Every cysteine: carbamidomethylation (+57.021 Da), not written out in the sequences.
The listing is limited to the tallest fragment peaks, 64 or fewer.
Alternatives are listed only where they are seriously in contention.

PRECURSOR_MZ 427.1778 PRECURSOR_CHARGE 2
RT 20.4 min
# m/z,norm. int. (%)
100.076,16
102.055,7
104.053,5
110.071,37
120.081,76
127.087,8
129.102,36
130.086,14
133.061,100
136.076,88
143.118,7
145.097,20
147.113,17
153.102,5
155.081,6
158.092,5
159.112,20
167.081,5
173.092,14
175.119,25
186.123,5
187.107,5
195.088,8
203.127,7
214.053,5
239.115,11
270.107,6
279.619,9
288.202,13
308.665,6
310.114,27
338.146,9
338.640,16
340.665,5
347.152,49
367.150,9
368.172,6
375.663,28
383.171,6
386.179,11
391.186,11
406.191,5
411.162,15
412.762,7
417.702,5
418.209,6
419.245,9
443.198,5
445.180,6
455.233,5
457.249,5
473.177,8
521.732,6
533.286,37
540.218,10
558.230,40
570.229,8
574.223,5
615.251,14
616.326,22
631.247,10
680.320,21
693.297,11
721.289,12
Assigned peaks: 133.061 y2; 386.179 b3; 443.198 b4; 558.230 b5; 279.619 b5++; 721.289 b6; 368.172 b3-H2O; 540.218 b5-H2O; 693.297 a6; 310.114 int HGD; 411.162 int THGD; 473.177 int HGDY; 110.071 immonium H; 120.081 immonium F; 136.076 immonium Y
Sequences that fit:
1) FTHGDYGG, fairly high
Chemical formula: C38H48N10O13
Precursor error: +1.0 ppm
Neutral mass: 852.341 Da
Order not fixed by the main ion series: F1-H3

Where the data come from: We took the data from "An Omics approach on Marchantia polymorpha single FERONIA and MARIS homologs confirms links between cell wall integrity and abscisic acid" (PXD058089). Sampled organism(s): Marchantia polymorpha. Sample conditions: run type: fraction series; material: thallus with rhizoids; pooled conditions: Tak-1, Tak-2, Mpfer-1, Mpmri-1; extract: strong cation exchange fractionation; fraction: SCX fraction 7. Proteins were subjected to digestion with trypsin. Instrument: Q Exactive Plus, HCD.